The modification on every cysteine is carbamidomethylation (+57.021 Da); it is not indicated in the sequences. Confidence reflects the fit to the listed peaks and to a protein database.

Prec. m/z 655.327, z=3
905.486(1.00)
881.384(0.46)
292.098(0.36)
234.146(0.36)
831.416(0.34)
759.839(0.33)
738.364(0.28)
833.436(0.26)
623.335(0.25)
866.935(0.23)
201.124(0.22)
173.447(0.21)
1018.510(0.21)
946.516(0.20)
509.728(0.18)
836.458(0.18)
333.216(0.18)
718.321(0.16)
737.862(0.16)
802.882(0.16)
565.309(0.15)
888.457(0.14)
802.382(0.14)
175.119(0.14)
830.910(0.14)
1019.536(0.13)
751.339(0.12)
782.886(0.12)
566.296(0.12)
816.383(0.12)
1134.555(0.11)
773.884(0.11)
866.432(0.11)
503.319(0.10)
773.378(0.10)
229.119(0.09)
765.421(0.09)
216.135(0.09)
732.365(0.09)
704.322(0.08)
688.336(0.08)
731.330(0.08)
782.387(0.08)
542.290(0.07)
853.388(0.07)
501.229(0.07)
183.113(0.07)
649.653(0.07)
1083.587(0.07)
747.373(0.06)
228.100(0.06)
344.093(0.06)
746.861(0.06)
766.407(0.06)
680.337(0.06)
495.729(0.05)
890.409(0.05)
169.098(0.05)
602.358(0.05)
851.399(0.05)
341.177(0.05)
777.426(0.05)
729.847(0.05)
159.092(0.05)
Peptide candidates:
1. KGCESGVYHLTNDGIVSK (high)
Modifications: only the fixed ones
Chemical formula: C83H134N24O29S
Matched intensity: 30%
From protein: dTDP-4-dehydrorhamnose reductase (rfbD, D5RFH7)
Protein positions: 215-232
Organism: Fusobacterium nucleatum
Measured neutral mass: 1962.959 Da
Labelled peaks: 234.15 (y2+) | 333.22 (y3+) | 503.32 (y5+) | 833.44 (y8+) | 946.52 (y9+) | 1083.59 (y10+) | 542.29 (y10++) | 718.32 (b7+) | 881.38 (b8+) | 509.73 (b9++) | 731.33 (b13++) | 759.84 (b14++) | 816.38 (b15++) | 216.14 (y2-H2O+) | 169.10 (b2-NH3+) | 853.39 (a8+) | 649.65 (prec-NH3+++)

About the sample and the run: The material is from Fusobacterium nucleatum subsp. nucleatum ATCC 23726. Sample details: strain: ATCC 23726. Enzyme: trypsin. Spectra were acquired by HCD fragmentation; the instrument was Orbitrap Fusion.